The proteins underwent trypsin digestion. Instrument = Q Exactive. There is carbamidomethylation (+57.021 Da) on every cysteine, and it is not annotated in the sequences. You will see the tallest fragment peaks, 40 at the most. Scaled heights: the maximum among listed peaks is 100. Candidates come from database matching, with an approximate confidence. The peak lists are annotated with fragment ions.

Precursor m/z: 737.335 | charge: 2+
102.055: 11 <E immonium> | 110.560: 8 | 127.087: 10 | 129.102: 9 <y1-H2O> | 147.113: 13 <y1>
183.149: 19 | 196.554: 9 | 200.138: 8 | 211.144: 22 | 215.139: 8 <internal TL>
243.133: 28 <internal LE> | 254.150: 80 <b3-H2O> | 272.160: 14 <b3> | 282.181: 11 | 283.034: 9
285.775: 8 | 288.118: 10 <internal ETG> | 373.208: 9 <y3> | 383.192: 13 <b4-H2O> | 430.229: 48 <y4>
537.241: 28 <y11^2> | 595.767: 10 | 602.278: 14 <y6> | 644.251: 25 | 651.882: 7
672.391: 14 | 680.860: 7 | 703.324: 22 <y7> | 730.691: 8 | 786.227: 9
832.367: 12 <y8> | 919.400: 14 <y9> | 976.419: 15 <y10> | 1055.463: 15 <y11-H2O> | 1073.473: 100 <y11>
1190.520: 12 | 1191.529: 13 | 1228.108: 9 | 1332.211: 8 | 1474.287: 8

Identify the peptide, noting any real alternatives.
GTLEPGSETGDGPEK 90%

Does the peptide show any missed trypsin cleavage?
Count: 0.